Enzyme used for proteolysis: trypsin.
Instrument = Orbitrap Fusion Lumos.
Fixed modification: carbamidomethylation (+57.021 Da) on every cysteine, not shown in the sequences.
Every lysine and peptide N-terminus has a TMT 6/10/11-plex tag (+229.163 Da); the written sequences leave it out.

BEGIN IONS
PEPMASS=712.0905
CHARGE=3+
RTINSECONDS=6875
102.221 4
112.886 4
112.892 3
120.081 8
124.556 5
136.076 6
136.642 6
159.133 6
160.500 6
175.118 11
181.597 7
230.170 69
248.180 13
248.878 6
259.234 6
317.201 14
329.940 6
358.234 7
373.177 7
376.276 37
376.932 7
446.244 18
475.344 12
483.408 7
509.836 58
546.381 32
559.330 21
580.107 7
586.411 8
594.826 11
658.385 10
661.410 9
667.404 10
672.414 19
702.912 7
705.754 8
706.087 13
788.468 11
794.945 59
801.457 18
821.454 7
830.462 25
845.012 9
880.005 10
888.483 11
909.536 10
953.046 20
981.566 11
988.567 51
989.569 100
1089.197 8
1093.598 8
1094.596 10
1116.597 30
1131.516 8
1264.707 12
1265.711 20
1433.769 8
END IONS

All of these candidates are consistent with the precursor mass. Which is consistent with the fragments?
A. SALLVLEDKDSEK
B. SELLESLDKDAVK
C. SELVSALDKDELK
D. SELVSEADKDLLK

It's B: SELLESLDKDAVK. Tally of matched b and y ions: 4 for A, 19 for B, 9 for C and 9 for D.

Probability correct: 99%
Ions assigned: cleaved tag at 230.170 | b1 at 317.201 | y1 at 376.276 | b2 at 446.244 | y2 at 475.344 | y5^2 at 509.836 | y3 at 546.381 | b3 at 559.330 | y4 at 661.410 | y8^2 at 667.404 | b4 at 672.414 | precursor-H2O^3 at 706.087 | y10^2 at 788.468 | b10^2 at 794.945 | b5 at 801.457 | b11-H2O^2 at 821.454 | b11^2 at 830.462 | y11^2 at 845.012 | b12^2 at 880.005 | b6 at 888.483 | y12^2 at 909.536 | b8 at 1116.597